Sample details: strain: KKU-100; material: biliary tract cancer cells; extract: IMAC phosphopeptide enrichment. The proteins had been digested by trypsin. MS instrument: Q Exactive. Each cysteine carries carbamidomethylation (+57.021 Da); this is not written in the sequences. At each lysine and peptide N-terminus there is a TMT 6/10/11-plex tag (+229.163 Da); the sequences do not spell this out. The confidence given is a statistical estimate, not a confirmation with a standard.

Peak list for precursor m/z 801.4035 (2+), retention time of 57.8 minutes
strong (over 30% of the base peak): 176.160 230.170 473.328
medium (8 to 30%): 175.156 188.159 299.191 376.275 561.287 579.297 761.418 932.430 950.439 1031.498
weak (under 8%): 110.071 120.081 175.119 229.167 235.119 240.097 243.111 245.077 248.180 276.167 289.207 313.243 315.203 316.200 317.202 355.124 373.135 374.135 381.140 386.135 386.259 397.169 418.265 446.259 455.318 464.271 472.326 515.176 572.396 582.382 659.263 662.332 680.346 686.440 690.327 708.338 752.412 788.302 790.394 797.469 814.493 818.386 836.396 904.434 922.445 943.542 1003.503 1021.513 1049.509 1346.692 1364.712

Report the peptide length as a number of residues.
The peptide is 9 residues long.

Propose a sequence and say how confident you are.
S(ph)FDEQNVPK, high

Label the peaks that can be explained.
imm(F) 120.081; tag ion 230.170; internal DEQ-H2O 355.124; internal DEQ 373.135; y1 376.275; b1 397.169; b2-H3PO4 446.259; y2-H2O 455.318; y2 473.328; b3-H3PO4 561.287; y3 572.396; b3 659.263; y4 686.440; b4-H3PO4 690.327; precursor-H3PO4++ 752.412; b4 788.302; y5-NH3 797.469; y5 814.493; b5-H3PO4 818.386; b6-H3PO4 932.430; y6 943.542; b7-H3PO4 1031.498

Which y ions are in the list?
y1, y2, y3, y4, y5 and y6.

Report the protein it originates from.
Supervillin (SVIL, O95425), residues 707 to 715.

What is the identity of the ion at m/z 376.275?
m/z 376.275 is y1: the last residue (K), charge 1+.